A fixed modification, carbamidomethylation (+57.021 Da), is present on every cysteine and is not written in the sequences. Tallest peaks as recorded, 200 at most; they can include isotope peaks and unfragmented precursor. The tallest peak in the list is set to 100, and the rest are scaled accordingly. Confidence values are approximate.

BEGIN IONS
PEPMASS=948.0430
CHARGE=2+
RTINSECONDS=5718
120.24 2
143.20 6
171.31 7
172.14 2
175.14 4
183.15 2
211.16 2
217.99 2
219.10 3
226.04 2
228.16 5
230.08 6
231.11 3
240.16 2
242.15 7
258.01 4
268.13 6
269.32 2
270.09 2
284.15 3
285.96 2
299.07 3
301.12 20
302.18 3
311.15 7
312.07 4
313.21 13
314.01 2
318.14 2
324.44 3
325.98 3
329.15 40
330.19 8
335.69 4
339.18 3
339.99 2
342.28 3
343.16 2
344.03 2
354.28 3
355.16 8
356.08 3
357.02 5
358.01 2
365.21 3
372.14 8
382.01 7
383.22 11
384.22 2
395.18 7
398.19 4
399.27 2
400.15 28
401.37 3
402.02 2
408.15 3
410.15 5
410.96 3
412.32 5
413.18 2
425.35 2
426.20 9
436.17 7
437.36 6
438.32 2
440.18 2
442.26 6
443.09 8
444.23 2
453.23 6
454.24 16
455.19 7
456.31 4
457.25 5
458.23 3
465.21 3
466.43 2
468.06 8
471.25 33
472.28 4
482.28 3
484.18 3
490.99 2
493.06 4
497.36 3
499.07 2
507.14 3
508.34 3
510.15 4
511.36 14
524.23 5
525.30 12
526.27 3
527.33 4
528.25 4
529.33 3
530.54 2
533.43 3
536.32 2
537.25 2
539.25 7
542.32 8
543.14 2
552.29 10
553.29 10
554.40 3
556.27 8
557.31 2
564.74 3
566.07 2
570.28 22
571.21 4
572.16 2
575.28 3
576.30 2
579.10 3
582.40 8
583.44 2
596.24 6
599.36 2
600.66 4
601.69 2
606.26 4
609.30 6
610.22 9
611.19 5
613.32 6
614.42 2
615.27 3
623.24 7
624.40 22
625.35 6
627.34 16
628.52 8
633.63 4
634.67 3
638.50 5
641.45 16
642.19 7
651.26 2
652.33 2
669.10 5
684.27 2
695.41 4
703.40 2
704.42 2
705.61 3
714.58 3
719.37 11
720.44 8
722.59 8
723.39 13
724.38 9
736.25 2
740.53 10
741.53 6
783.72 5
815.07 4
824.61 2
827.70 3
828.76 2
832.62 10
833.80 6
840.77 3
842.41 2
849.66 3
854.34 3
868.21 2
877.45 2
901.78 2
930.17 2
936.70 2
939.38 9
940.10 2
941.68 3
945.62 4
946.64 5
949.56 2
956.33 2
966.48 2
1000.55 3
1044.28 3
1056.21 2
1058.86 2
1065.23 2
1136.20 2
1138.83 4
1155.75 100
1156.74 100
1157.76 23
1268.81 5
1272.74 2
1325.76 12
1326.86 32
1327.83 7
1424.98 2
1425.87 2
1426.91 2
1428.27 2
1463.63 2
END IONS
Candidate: AVNDAVGIPIIIYNIPGR
Match confidence: firm
Lower-ranked matches: none close
Bonds covered: 12 of 17; Protein: 4-hydroxy-tetrahydrodipicolinate synthase (dapA, A0AAX3WB87); Protein positions: 126-143; Measured neutral mass: 1894.071 Da; Residues whose order the peaks leave open: A1-D4, P9-I10, P16-G17
What each peak is: a2 at 143.20; y1 at 175.14; b3-NH3 at 268.13; y3-H2O at 311.15; y3 at 329.15; b4-NH3 at 383.22; b4-NH3 isotope at 384.22; b4 at 400.15; y4 at 442.26; b5-H2O at 453.23; b5-NH3 at 454.24; b5 at 471.25; b5 isotope at 472.28; a6 at 542.32; b6-H2O at 552.29; b6-NH3 at 553.29; b6-NH3 isotope at 554.40; y5 at 556.27; y5 isotope at 557.31; b6 at 570.28; b6 isotope at 571.21; a7 at 599.36; b7-H2O at 609.30; b7-NH3 at 610.22; b7 at 627.34; b7 isotope at 628.52; y6 at 719.37; b8-NH3 at 723.39; b8 at 740.53; b8 isotope at 741.53; y7 at 832.62; y7 isotope at 833.80; parent-H2O++ at 939.38; y8 at 945.62; y10 at 1155.75; y11 at 1268.81; y12 at 1325.76

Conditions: Species of origin: Methylorubrum extorquens PA1. Sample details: strain: PA1; material: bacterial cells. Digestion: trypsin. Run on Orbitrap Fusion, fragmented with HCD. MS2 resolution: low (0.5 m/z tolerance).